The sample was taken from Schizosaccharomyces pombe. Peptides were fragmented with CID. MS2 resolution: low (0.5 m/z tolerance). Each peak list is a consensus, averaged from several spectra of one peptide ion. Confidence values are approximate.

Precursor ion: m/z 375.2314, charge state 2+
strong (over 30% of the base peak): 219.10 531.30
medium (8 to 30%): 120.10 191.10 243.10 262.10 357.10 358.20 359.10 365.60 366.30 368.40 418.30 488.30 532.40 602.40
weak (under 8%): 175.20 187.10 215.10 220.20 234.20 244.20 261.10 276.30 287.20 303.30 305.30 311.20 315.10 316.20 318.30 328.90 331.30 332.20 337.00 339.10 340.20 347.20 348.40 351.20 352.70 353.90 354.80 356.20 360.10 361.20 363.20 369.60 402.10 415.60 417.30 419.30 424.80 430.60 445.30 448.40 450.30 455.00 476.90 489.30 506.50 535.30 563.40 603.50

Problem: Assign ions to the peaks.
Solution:
| m/z | ion |
|---|---|
| 234.20 | y2+ +SK |
| 418.30 | y4+ +LA |
| 531.30 | y5+ +I |
| 602.40 | y6+ +A |
| 219.10 | b2+ +FA |
| 332.20 | b3+ +I |
| 445.30 | b4+ +L |
| 287.20 | y3-H2O+ |
| 191.10 | a2+ |
| 488.30 | a5+ |
| 366.30 | precursor-H2O++ |
| 419.30 | y4+ isotope |
| 532.40 | y5+ isotope |

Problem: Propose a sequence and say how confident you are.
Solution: FAILASK (prob. 0.99)

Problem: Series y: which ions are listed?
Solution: y2, y4, y5 and y6.

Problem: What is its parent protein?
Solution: MICOS complex subunit mic19 (mic19, P87150), residues 147 to 153.

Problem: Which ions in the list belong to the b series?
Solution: b2, b3 and b4.

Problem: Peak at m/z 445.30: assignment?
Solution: m/z 445.30 is labelled b4+, which refers to the first 4 residues (FAIL), charge 1+.